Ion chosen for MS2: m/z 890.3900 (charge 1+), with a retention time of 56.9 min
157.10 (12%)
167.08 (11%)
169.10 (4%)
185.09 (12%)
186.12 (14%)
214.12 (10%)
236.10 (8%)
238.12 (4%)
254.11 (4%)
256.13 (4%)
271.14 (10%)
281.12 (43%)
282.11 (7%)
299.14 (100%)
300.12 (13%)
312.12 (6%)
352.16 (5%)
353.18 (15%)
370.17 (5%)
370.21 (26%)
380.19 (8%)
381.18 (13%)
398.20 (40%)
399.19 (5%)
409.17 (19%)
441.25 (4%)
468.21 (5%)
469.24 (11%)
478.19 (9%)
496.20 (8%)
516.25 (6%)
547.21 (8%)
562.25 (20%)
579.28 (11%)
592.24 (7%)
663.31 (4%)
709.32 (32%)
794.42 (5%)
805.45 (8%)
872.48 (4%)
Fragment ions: 579.28 y5 | 312.12 b3 | 409.17 b4 | 496.20 b5 | 709.32 b7 | 562.25 y5-NH3 | 478.19 b5-H2O | 592.24 b6-H2O | 381.18 a4 | 468.21 a5 | 238.12 int. APS-H2O | 256.13 int. APS | 281.12 int. PSN-H2O | 299.14 int. PSN | 370.17 int. APSN | 398.20 int. PSNV
Candidate: (pyro)-QEAPSNVY
Confidence: almost certain
PTMs: cyclisation to pyroglutamate on the N-terminus
Formula: C39H55N9O15
Calculated mass: 889.3818 Da
Mass error: +1.1 ppm
Backbone bonds with an ion: 4 of 7

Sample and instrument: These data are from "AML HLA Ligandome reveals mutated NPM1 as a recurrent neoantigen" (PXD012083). The sample was taken from Homo sapiens. The study profiles HLA class I and class II (HLA-DR) ligandomes of primary acute myeloid leukemia tumor samples and two AML cell lines to look for endogenous neoantigens from recurrent shared mutations such as NPM1. Thirteen patient PBMC samples were each measured three times with complementary acquisition methods on an Orbitrap Elite, and the cell lines were measured on a Fusion Lumos. Digestion enzyme: none used. For these spectra the fragmentation method was HCD.